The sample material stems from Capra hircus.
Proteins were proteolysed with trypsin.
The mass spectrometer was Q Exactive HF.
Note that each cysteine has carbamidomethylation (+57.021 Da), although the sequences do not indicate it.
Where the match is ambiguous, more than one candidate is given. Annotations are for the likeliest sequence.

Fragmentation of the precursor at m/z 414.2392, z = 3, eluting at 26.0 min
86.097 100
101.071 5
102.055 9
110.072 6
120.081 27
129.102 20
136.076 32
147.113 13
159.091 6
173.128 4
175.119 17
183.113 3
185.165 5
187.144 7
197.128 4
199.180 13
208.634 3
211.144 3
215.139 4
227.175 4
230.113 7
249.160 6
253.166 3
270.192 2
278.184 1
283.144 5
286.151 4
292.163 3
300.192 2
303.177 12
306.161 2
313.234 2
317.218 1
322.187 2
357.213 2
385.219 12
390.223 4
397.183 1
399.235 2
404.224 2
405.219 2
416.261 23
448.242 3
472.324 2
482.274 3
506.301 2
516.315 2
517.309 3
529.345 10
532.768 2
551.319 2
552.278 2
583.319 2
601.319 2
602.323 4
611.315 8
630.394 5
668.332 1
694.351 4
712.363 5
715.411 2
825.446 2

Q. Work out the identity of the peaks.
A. 175.119 y1, 303.177 y2, 416.261 y3, 208.634 y3²⁺, 529.345 y4, 630.394 y5, 270.192 b2, 385.219 b3, 482.274 b4, 611.315 b5, 306.161 b5²⁺, 712.363 b6, 825.446 b7, 286.151 y2-NH3, 399.235 y3-NH3, 253.166 b2-NH3, 694.351 b6-H2O, 404.224 b7-H2O²⁺, 583.319 a5, 187.144 TL-CO internal, 197.128 TL-H2O internal, 199.180 LI-CO internal, 215.139 TL internal, 227.175 LI internal, 86.097 immonium L/I, 101.071 immonium Q, 102.055 immonium E

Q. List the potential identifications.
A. LRDPETLIQR (confidence 99%)

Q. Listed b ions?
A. b2, b3, b4, b5, b6 and b7.

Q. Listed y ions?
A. y1, y2, y3, y4 and y5.

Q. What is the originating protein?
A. Protein S100-A9 (A0A8C2R3X8), residues 26 to 35 (shared; other genes: 1).